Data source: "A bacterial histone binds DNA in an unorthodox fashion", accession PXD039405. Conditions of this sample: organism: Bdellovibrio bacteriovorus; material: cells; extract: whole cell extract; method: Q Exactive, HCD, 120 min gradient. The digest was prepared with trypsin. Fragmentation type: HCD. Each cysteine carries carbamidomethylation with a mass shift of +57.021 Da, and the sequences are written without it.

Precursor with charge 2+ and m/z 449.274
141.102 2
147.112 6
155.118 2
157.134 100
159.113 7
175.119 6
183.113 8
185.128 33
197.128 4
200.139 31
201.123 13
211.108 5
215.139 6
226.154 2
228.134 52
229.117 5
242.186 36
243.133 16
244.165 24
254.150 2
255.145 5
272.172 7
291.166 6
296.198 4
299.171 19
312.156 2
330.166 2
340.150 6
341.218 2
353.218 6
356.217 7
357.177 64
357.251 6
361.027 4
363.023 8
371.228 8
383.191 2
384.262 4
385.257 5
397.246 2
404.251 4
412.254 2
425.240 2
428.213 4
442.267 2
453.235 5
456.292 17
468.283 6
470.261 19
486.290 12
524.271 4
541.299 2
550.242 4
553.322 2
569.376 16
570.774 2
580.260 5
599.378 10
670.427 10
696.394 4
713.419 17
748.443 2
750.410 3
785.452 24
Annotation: 157.13 a2, 185.13 b2, 226.15 y2-18, 244.17 y2, 299.17 b3, 341.22 LNI internal, 353.22 ELK-18 internal, 356.22 IEL internal, 357.18 NIE internal, 357.25 y3, 371.23 ELK internal, 384.26 a4, 412.25 b4, 468.28 y4-18, 470.26 LNIE internal, 486.29 y4, 524.27 b5-17, 541.30 b5, 599.38 y5, 696.39 y6-17, 713.42 y6
Ranking:
- ALNIELKP (99%)
PTMs: none
Elemental formula: C41H72N10O12
Monoisotopic mass: 896.5331 Da
Intensity explained: 50%
Cleavages seen: 5 of 7
Source protein: Alkylphosphonate ABC transporter (B9G79_14220, A0A1Z3NAY7)
Position in protein: 289-296
Precursor neutral mass: 896.533 Da